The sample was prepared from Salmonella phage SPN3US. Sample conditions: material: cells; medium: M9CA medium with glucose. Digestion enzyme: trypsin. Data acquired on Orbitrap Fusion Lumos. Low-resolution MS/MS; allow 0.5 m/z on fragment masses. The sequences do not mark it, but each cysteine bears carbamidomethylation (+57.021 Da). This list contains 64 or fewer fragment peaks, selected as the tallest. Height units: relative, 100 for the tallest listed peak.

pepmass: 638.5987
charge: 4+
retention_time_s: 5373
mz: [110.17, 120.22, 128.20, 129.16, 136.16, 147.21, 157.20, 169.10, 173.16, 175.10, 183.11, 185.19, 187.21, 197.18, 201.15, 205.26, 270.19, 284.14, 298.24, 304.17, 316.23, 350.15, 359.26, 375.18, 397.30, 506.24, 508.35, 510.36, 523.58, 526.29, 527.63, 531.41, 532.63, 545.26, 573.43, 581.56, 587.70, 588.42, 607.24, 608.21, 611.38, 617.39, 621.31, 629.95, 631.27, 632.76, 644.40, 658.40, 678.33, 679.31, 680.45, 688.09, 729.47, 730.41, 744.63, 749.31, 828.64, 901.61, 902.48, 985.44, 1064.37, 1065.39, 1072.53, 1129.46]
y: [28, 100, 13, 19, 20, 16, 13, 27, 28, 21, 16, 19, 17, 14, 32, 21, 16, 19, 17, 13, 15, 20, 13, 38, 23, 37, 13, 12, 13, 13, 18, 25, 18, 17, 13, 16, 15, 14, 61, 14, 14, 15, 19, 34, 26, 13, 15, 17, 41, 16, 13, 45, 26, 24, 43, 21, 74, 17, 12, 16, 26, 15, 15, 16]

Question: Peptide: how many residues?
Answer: 24 amino acid residues.

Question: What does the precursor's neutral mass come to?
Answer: 2550.366 Da, where the mass equals 4 times (m/z − 1.00728).

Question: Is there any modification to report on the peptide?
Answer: Modifications to report: none.

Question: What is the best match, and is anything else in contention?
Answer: VTSLTATHISLHLLPAFAATMAER (high, 99%)

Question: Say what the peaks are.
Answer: 110.17 [H immonium] | 120.22 [F immonium] | 173.16 [a2] | 175.10 [y1] | 183.11 [b2-H2O] | 201.15 [b2] | 270.19 [b3-H2O] | 304.17 [y2] | 375.18 [y3] | 506.24 [y4] | 573.43 [b6] | 607.24 [y5] | 608.21 [y5 13C] | 631.27 [b12 2+] | 678.33 [y6] | 679.31 [y6 13C] | 688.09 [b13 2+] | 744.63 [b14 2+] | 749.31 [y7] | 828.64 [b16 2+] | 1064.37 [y10] | 1065.39 [y10 13C]

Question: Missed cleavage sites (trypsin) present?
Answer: Missed cleavages: none.

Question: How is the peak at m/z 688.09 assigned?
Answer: The annotation at m/z 688.09 is b13 2+, which stands for the first 13 residues (VTSLTATHISLHL), charge 2+.

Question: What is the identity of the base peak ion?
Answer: The ion at m/z 120.22 is F immonium, corresponding to the immonium ion of phenylalanine.